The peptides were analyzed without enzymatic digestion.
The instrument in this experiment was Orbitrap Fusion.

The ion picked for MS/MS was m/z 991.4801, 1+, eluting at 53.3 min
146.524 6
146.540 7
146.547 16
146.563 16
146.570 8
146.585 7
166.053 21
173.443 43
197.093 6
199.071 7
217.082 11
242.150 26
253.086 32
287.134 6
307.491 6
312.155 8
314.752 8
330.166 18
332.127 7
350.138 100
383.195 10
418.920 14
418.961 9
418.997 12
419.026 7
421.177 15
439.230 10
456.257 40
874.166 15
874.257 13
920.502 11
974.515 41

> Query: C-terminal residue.
M, that is, methionine.

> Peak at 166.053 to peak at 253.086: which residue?
It works out to 87.033, which fits serine (S) (residue mass 87.032).

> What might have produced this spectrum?
SELQLAPSM[+15.9949]
Assignment confidence: 0.99

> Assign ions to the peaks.
350.138 y3; 253.086 y2; 166.053 y1; 330.166 b3; 421.177 y4; 217.082 b2; 332.127 y3-18

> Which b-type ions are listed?
b2 and b3.

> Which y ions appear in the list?
y1, y2, y3 and y4.

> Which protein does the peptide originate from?
Trafficking protein particle complex subunit 11 (TRAPPC11, Q7Z392), residues 930 to 938.